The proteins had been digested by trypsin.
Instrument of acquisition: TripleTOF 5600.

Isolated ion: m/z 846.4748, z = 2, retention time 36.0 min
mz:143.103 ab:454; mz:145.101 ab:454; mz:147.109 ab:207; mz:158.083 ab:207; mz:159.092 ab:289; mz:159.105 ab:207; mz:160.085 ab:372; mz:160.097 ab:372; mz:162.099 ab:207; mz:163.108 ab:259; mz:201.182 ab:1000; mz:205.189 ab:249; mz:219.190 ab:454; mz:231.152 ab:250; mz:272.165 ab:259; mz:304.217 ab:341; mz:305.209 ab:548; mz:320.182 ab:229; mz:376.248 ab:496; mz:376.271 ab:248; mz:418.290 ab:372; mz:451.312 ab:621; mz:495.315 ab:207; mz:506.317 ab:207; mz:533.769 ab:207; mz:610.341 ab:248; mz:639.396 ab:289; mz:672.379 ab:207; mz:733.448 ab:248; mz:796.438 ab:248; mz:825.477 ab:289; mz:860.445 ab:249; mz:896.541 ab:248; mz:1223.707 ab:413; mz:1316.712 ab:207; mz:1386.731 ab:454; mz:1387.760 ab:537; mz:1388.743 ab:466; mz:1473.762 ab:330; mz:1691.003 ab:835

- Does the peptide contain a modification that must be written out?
  Yes. On the peptide: an iTRAQ 8-plex tag on the N-terminus and an iTRAQ 8-plex tag on K10.

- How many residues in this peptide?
  It has 10 residues.

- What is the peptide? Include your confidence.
  * [+304.2054]-AFSWASVTSK[+304.2054] (very strong)

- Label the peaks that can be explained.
  159.092 → imm W
376.248 → b1
451.312 → y1
495.315 → a2
610.341 → b3
639.396 → y3
796.438 → b4
896.541 → y6
1316.712 → y9

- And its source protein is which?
  Ras GTPase-activating protein-binding protein 2 (G3bp2, P97379), residues 243 to 252.

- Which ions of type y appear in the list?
  y1, y3, y6 and y9.

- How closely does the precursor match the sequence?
  Using the theoretical m/z of 846.4825, one obtains an error of -9.1 ppm.